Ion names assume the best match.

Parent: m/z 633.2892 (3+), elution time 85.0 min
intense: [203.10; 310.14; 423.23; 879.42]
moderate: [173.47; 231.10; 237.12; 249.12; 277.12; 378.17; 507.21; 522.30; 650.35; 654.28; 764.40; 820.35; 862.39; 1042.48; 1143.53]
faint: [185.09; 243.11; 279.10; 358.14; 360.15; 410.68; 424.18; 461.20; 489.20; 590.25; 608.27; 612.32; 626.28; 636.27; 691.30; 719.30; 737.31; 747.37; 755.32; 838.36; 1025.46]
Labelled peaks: 310.14 = y2 | 423.23 = y3 | 522.30 = y4 | 650.35 = y5 | 764.40 = y6 | 879.42 = y7 | 1042.48 = y8 | 1143.53 = y9 | 231.10 = b2 | 378.17 = b3 | 507.21 = b4 | 654.28 = b5 | 755.32 = b6 | 747.37 = y6-NH3 | 862.39 = y7-NH3 | 1025.46 = y8-NH3 | 360.15 = b3-H2O | 489.20 = b4-H2O | 636.27 = b5-H2O | 737.31 = b6-H2O | 838.36 = b7-H2O | 203.10 = a2 | 626.28 = a5 | 243.11 = internal NQ | 249.12 = internal FT | 277.12 = internal EF | 279.10 = internal YD | 358.14 = internal DNQ | 424.18 = internal FEF
Proposed peptides:
1) TEFEFTTYDNQVLM[Dioxidation]K (good)
Modified residues: dioxidation on M14
Elemental formula: C84H124N18O30S
Precursor mass error: +0.3 ppm
Bonds covered: 12 of 14
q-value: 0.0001

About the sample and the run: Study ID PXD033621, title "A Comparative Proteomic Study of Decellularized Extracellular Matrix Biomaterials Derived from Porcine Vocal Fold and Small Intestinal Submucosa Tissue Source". The sample was taken from Sus scrofa. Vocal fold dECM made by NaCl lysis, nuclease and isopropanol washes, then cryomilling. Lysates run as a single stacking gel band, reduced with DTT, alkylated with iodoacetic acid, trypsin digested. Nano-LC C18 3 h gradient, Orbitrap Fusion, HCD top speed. The sample: material: small intestinal submucosa; treatment: decellularized (commercial). The peptides result from digestion with trypsin. MS/MS acquired on Orbitrap Fusion.